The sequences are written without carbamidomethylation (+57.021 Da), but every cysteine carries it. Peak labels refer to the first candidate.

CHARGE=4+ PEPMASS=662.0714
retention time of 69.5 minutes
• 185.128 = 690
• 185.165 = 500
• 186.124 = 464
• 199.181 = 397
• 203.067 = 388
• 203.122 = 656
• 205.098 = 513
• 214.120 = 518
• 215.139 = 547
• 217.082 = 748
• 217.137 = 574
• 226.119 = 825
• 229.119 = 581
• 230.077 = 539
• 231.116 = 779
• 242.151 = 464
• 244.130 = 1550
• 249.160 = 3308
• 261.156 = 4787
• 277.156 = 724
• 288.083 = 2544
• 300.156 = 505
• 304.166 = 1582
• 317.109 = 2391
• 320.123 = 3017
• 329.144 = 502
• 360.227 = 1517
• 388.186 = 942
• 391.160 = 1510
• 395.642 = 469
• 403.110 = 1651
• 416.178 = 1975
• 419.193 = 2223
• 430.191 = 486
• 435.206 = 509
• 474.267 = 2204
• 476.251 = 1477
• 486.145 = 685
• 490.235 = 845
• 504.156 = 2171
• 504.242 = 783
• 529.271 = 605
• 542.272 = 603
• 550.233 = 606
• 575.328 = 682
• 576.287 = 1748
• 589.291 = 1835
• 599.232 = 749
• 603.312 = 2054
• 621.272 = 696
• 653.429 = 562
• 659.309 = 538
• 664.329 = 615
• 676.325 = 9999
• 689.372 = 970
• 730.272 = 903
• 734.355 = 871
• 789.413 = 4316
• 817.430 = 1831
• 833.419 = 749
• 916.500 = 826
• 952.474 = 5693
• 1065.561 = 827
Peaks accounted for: 676.33: y6; 952.47: y8; 261.16: y2; 789.41: y7; 249.16: internal IY-28; 320.12: internal DGF; 288.08: internal DDG; 317.11: internal SDN; 419.19: internal DGFV; 474.27: y4; 603.31: b6; 416.18: internal SDNV; 589.29: y5; 403.11: internal DDGD; 304.17: internal GFV; 244.13: y2-17; 360.23: y3; 476.25: a5; 734.36: b7; 1065.56: y9; 504.24: b5; 231.12: internal VM; 833.42: b8; 217.08: internal TD; 277.16: internal IY; 185.13: b2; 203.12: internal VM-28; 229.12: y4-17(2+); 215.14: internal LT; 230.08: internal DN; 659.31: y6-17; 214.12: internal NV; 205.10: internal GF; 435.21: internal GFVM; 300.16: b3; 329.14: internal DNV; 430.19: internal ISDN; 186.12: internal NV-28; 203.07: internal SD
Top hit: ALDGFVMVLTDDGDMIYISDNVNK
Probability correct: 0.99
Mods: none
Formula: C115H181N27O40S2
Calculated mass: 2644.2401 Da
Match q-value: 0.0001
Protein's organism: Homo sapiens
Neutral mass: 2644.256 Da
Stretches of unproven order: A1-L2, G4-F5, L9-M15, N23-K24
Another precursor seems to contribute: GLAEDIENEVVQITWNR/3 at m/z 662.67, with 242.15: b3; 576.29: y4; 689.37: y5; 817.43: y6; 916.50: y7

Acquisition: The sample was sourced from Homo sapiens. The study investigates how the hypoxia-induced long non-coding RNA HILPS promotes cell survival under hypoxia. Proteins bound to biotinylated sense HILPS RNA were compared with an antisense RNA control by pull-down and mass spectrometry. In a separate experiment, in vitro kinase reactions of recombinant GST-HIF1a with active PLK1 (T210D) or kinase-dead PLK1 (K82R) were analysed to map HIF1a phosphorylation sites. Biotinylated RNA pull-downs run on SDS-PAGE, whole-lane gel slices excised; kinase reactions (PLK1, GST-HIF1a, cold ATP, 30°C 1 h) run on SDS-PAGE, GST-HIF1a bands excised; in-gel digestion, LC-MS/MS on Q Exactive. Proteolysis was carried out with trypsin. How were the spectra acquired? On Q Exactive, using HCD.